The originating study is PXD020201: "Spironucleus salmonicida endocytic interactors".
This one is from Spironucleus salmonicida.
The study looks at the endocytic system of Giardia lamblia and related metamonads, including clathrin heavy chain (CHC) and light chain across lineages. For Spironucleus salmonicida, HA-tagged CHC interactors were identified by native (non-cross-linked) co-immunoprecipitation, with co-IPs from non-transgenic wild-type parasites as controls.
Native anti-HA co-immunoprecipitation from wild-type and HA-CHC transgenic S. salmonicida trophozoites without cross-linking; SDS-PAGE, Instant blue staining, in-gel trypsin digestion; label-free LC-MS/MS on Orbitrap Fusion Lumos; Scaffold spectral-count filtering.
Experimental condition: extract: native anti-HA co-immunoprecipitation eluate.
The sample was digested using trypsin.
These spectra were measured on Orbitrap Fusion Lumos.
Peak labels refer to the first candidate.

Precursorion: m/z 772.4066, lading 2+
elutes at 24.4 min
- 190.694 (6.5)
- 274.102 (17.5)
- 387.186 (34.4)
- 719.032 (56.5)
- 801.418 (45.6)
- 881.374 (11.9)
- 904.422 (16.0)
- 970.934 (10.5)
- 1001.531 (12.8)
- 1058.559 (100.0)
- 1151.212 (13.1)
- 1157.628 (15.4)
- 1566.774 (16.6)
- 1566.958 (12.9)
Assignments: {"y8": 801.42, "y10 +SI": 1001.53, "y11 +G": 1058.56, "y12 +V": 1157.63, "b3 +SAD": 274.10, "b4 +L": 387.19}
Suggested sequence: SADLVGSIAAQGTTPR
Probability: 90%
Other contenders: -
Mods: none
Elemental formula: C64H110N20O24
Intensity explained: 61%
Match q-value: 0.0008
Neutral mass: 1542.799 Da